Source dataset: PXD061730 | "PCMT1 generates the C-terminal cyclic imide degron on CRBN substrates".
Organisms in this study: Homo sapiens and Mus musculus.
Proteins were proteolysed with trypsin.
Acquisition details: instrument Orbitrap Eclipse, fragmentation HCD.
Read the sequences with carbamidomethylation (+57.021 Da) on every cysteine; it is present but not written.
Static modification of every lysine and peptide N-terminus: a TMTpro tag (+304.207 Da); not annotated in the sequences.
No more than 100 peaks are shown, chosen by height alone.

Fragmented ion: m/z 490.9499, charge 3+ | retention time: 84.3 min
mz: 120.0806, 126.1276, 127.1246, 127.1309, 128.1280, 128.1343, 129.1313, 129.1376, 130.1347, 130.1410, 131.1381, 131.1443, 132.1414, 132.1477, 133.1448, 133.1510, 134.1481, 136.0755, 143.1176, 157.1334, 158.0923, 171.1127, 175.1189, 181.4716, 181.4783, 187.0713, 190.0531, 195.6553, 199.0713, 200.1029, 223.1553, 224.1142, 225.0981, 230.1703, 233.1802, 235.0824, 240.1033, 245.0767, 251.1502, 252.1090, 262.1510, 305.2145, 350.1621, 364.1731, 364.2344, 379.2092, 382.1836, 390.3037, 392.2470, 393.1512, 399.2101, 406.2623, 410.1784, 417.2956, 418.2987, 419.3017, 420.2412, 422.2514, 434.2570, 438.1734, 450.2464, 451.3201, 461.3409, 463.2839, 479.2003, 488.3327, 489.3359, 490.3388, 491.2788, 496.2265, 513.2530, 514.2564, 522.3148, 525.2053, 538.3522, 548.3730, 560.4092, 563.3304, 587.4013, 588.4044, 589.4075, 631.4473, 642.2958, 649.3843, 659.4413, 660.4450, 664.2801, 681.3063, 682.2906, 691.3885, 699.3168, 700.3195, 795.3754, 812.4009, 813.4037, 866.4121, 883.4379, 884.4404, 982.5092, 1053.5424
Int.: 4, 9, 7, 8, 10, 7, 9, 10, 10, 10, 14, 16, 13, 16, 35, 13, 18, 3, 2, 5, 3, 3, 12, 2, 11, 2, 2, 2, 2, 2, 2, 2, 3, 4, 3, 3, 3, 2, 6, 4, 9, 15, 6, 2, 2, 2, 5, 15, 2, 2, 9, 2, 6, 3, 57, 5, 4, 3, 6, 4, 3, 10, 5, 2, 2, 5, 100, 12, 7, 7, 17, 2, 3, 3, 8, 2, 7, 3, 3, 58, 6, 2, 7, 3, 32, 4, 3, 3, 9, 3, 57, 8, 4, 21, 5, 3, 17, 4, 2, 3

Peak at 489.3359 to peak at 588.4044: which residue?
The spacing comes out at 99.0685. That corresponds to valine (V), residue mass 99.0684.

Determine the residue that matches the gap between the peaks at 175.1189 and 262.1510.
gap=87.0321; residue=serine (S); residue mass=87.0320

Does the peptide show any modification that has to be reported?
Modifications to report: none.

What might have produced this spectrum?
- IAVALGENHSR: 0.99

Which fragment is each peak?
126.1276 is reporter; 127.1246 is reporter; 127.1309 is reporter; 128.1280 is reporter; 128.1343 is reporter; 129.1313 is reporter; 129.1376 is reporter; 130.1347 is reporter; 130.1410 is reporter; 131.1381 is reporter; 131.1443 is reporter; 132.1414 is reporter; 132.1477 is reporter; 133.1448 is reporter; 133.1510 is reporter; 134.1481 is reporter; 143.1176 is int. AV-CO; 158.0923 is y1-NH3; 171.1127 is int. AV; 175.1189 is y1; 187.0713 is int. GE; 224.1142 is int. NH-CO; 225.0981 is int. HS; 252.1090 is int. NH; 262.1510 is y2; 305.2145 is tag ion; 350.1621 is y6(2+); 382.1836 is y3-NH3; 390.3037 is a1; 399.2101 is y3; 418.2987 is b1; 419.3017 is b1 M+1; 438.1734 is int. GENH; 461.3409 is a2; 489.3359 is b2; 490.3388 is b2 M+1; 496.2265 is y4-NH3; 513.2530 is y4; 514.2564 is y4 M+1; 560.4092 is a3; 588.4044 is b3; 589.4075 is b3 M+1; 631.4473 is a4; 642.2958 is y5; 659.4413 is b4; 660.4450 is b4 M+1; 681.3063 is y6-H2O; 682.2906 is y6-NH3; 699.3168 is y6; 700.3195 is y6 M+1; 795.3754 is y7-NH3; 812.4009 is y7; 813.4037 is y7 M+1; 866.4121 is y8-NH3; 883.4379 is y8; 884.4404 is y8 M+1; 982.5092 is y9; 1053.5424 is y10

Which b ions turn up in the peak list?
b1, b2, b3 and b4.

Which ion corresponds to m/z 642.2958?
m/z 642.2958 is due to y5, that is, the last 5 residues (ENHSR), charge 1+.

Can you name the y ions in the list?
y1, y2, y3, y4, y5, y6, y7, y8, y9 and y10.